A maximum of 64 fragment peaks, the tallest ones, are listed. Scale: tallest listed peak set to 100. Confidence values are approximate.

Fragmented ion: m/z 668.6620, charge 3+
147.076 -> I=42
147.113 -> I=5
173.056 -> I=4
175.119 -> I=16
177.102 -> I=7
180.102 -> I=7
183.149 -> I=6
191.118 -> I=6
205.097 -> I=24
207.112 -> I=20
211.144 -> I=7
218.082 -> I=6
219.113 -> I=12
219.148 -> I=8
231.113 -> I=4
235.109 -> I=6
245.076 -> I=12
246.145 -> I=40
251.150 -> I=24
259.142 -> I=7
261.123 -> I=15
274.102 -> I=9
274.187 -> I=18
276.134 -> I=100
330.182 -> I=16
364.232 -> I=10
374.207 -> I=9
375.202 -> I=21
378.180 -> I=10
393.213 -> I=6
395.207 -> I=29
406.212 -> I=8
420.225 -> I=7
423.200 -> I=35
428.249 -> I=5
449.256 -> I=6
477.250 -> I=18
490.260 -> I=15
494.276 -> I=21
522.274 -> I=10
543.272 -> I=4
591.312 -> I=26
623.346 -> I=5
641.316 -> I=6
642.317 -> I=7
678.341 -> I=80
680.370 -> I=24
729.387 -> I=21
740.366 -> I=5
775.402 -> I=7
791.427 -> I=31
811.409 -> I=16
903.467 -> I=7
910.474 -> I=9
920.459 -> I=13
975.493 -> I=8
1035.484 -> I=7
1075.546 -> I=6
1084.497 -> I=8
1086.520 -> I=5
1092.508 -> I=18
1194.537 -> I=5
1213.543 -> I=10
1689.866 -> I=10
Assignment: LHLSTAGMTGDELSTSEVR, probability 0.99
Formula: C82H138N24O32S
Cleavages seen: 14 of 18
Taxon: Homo sapiens
Measured neutral mass: 2002.964 Da
Order not fixed by the main ion series: L1-H2, S4-A6, S16-E17
What each peak is: y1 = 175.12, b2 = 251.15, internal TGD = 274.10, y2 = 274.19, b3 = 364.23, b8++ = 406.21, y4 = 490.26, y5 = 591.31, b6 = 623.35, y6 = 678.34, b7 = 680.37, y7 = 791.43, b8 = 811.41, y8 = 920.46, y9 = 1035.48, b11 = 1084.50, y10 = 1092.51, b12 = 1213.54

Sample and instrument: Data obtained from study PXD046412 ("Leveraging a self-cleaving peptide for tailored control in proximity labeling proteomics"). The sample was obtained from Homo sapiens. Protein digestion was performed with trypsin. Mass spectrometer used: Q Exactive HF. Multiply charged fragments may be listed at their singly charged m/z, since the data were charge-deconvoluted.